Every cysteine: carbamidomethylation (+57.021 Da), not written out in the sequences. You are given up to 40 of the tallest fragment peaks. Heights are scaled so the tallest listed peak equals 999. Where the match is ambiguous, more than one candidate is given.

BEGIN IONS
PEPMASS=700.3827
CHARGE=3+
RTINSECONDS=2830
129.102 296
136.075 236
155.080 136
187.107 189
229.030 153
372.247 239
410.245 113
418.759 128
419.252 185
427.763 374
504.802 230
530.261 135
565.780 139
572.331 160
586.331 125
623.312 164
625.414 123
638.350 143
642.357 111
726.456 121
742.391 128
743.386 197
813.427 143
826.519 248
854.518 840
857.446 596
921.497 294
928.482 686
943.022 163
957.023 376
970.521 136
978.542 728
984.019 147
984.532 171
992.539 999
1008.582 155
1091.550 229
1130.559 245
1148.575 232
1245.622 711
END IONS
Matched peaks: 187.107 is y2+, 642.357 is y6+, 857.446 is y8+, 928.482 is y9+, 1091.550 is y10+, 1148.575 is y11+, 1245.622 is y12+, 623.312 is y12++, 625.414 is b5+, 726.456 is b6+, 854.518 is b7+, 427.763 is b7++, 1008.582 is b9+, 504.802 is b9++, 586.331 is b10++, 921.497 is b16++, 957.023 is b17++, 992.539 is b18++, 1130.559 is y11-H2O+, 565.780 is y11-H2O++, 418.759 is b7-H2O++, 419.252 is b7-NH3++, 984.019 is b18-NH3++, 826.519 is a7+, 155.080 is internal PG, 136.075 is Y immonium
Match: KVRIQTQPGYANTLRDAAP
Confidence in the match: very strong
Elemental formula: C91H151N29O28
Calculated monoisotopic mass: 2098.1283 Da
Error: -1.0 ppm
Matched intensity: 73%
Protein match: Solute carrier family 25 member 3 (SLC25A3, Q00325)
Protein positions: 187-205
Protein's organism: Homo sapiens
Neutral mass: 2098.126 Da

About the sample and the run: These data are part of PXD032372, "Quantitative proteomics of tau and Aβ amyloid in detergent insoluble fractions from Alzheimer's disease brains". Source species: Homo sapiens. Sample conditions: material: frontal cortex; clinical group: Alzheimer's disease. Proteins were proteolysed with Lys-N. Measured on Orbitrap Eclipse (HCD).